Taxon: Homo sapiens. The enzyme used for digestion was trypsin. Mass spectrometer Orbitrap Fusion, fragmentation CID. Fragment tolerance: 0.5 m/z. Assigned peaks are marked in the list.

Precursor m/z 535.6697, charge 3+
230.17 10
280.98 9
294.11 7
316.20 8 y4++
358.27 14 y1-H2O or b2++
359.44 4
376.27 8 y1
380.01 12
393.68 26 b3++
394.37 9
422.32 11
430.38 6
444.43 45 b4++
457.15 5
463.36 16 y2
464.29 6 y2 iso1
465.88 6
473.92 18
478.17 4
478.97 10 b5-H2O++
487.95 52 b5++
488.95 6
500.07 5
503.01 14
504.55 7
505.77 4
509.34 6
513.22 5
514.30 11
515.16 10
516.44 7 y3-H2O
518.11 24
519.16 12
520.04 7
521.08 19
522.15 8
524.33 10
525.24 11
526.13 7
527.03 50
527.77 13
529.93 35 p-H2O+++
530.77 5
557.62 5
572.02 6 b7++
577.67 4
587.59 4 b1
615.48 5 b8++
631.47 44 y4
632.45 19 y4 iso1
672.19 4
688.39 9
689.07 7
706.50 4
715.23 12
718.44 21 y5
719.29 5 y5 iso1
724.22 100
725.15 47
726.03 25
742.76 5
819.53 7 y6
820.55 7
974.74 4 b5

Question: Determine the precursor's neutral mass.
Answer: 1603.987 Da, calculated as (m/z − 1.00728) × 3.

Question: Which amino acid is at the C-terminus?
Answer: The residue is lysine (K).

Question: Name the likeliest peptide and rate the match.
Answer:
1. [TMT6plex]-K[TMT6plex]QATSPASK[TMT6plex] (confidence 0.99)

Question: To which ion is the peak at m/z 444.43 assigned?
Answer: For m/z 444.43, the assignment is b4++: the first 4 residues (KQAT), charge 2+.

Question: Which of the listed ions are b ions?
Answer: b1, b3, b4, b5, b7 and b8.

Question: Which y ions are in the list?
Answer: y1, y2, y4, y5 and y6.

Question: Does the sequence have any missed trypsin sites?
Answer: Uncut after K1; total 1.